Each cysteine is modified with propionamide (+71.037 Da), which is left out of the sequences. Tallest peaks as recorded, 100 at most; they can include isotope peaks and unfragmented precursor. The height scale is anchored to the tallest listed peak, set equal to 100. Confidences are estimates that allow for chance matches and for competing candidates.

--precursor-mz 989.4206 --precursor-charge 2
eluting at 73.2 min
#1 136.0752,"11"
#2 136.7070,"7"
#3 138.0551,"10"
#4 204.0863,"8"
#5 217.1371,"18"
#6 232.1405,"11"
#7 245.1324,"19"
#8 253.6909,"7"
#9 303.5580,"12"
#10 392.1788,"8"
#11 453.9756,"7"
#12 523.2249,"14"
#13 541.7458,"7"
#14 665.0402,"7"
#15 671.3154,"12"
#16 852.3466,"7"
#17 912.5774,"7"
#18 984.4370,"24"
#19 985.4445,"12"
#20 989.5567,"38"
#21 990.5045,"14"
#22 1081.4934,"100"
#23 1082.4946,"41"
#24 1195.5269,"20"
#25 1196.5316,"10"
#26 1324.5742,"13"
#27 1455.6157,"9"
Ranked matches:
1) MLYDMENPPTDEYFGR [99%]
Modified residues: none | Elemental formula: C87H124N20O29S2 | Error: -0.9 ppm | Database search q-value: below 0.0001 | Taxon: Bos taurus | Stretches of unproven order: M1-L2, Y3-D4, P9-D11, E12-F14, G15-R16
Interpreted peaks: 232.1405 y2 +GR; 671.3154 y5 +EYF; 984.4370 y8 +PTD; 1081.4934 y9 +P; 1195.5269 y10 +N; 1324.5742 y11 +E; 1455.6157 y12 +M; 245.1324 b2 +ML; 523.2249 b4 +YD; 217.1371 a2; 392.1788 int. LYD; 136.0752 imm(Y); 985.4445 y8 13C; 1082.4946 y9 13C; 1196.5316 y10 13C

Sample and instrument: Sample source (organism): Bos taurus. Sample conditions: strain: German Holstein; material: kidney cortex and medulla; medium: total mixed ration, 15% crude protein. Proteins were cut into peptides with trypsin. The mass spectrometer used for acquisition was Q Exactive HF.